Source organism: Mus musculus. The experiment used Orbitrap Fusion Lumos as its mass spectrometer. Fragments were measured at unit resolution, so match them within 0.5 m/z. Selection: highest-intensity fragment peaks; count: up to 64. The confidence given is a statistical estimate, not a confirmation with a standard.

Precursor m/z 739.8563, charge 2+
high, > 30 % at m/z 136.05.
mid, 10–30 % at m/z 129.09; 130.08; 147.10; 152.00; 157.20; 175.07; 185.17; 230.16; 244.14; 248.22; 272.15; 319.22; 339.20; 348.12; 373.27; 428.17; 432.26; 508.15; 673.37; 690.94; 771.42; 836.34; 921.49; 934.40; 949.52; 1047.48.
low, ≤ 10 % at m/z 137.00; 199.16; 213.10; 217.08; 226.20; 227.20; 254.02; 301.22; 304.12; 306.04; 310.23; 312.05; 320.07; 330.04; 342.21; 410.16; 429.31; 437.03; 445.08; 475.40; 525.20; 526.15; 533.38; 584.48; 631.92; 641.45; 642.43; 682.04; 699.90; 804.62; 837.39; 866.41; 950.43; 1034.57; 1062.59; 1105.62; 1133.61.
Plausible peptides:
#1 RFS[Phospho]GNEYILATK, secure, 99%
Modified residues: phosphorylation on S3
Calculated mass: 1477.6966 Da
Intensity explained: 51%
From protein: High affinity cAMP-specific and IBMX-insensitive 3',5'-cyclic phosphodiesterase 8A (Pde8a, O88502)
Residues: 450-461
Peak assignments:
m/z 136.05: Y immonium
m/z 147.10: y1+
m/z 248.22: y2+
m/z 129.09: a1+ or y1-H2O+
m/z 836.34: b7-H3PO4+
m/z 690.94: precursor-H3PO4++
m/z 949.52: b8-H3PO4+
m/z 771.42: b6+
m/z 373.27: b3-H3PO4+
m/z 319.22: y3+
m/z 934.40: b7+
m/z 432.26: y4+
m/z 1047.48: b8+
m/z 673.37: b6-H3PO4+
m/z 230.16: y2-H2O+
m/z 837.39: b7-H3PO4+ 13C
m/z 1062.59: b9-H3PO4+
m/z 950.43: b8-H3PO4+ 13C
m/z 1133.61: b10-H3PO4+
m/z 475.40: b8-H3PO4++
m/z 301.22: y3-H2O+
m/z 304.12: b2+